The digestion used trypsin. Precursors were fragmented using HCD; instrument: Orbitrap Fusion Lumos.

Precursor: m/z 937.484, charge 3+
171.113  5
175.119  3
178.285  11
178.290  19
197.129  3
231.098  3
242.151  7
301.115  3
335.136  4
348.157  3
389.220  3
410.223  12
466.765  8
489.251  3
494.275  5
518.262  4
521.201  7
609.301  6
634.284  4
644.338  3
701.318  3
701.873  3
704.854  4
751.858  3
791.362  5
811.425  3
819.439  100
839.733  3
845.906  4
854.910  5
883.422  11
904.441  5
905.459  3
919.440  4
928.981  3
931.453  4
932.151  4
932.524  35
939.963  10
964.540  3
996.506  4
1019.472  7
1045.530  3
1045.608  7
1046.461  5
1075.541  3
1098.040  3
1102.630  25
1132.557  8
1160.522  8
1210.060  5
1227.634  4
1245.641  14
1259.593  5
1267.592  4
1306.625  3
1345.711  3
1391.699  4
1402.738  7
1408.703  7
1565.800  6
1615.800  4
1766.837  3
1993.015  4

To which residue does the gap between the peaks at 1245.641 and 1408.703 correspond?
Subtraction gives 163.062, which matches the residue mass of tyrosine (Y) (163.063).

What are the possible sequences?
AVAFETGDIDLLYGNEGLLPLDTFAR
Posterior probability: 0.99

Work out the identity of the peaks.
819.44: y7; 932.52: y8; 1102.63: y10; 1245.64: b12; 410.22: y7^2; 1132.56: b11; 466.77: y8^2; 1019.47: b10; 1408.70: b13; 242.15: b3; 1402.74: y13; 1045.61: y9; 1565.80: y14; 609.30: y5; 171.11: b2; 791.36: b8; 904.44: b9; 494.28: y4; 518.26: b5; 1227.63: b12-H2O; 335.14: YGN internal; 701.87: y13^2; 301.12: GNE internal; 231.10: ET internal; 389.22: b4; 1345.71: y12; 175.12: y1; 348.16: AFE internal